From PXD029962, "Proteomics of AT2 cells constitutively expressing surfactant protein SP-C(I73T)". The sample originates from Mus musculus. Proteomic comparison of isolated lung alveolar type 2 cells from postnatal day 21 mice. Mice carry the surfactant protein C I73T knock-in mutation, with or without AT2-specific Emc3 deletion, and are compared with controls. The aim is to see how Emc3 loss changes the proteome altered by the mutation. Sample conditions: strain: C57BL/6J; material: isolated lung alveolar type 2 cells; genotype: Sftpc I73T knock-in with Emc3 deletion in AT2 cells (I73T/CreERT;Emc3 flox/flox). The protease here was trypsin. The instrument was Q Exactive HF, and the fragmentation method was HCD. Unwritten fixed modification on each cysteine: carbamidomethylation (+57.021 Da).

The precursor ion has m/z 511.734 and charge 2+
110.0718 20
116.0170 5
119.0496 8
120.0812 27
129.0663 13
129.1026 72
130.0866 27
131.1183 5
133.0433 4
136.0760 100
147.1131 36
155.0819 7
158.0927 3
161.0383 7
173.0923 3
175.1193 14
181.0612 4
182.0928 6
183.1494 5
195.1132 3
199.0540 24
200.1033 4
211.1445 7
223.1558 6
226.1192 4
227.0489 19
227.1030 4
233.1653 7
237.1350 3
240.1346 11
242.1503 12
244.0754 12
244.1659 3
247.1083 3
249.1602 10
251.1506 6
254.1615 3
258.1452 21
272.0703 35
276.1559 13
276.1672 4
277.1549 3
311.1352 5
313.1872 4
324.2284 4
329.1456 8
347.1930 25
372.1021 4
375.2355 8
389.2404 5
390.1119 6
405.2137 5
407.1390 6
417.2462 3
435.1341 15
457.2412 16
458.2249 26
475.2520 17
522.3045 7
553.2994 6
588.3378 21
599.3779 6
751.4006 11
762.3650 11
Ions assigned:
147.11  y1 +K
276.16  y2 +E
347.19  y3 +A
475.25  y4 +Q
588.34  y5 +L
751.40  y6 +Y
272.07  b2 +CQ[Ammonia-loss]
435.13  b3 +Y
129.10  y1-H2O
130.09  y1-NH3
258.15  y2-H2O
457.24  y4-H2O
458.22  y4-NH3
133.04  a1
244.08  a2
407.14  a3
200.10  int(QA)
242.15  int(LQ)
249.16  int(YL-CO)
277.15  int(YL)
311.14  int(QAE-H2O)
313.19  int(LQA)
329.15  int(QAE)
405.21  int(YLQ)
136.08  imm. Y
Proposed sequence: CQ[Ammonia-loss]YLQAEK
Conf.: 0.90
Lower-ranked matches: nothing close
Formula: C44H67N11O15S; Explained intensity: 63%; Cleavages seen: 6 of 7; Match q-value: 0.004; Protein: Myosin-9 (Myh9, Q8VDD5); Protein's organism: Mus musculus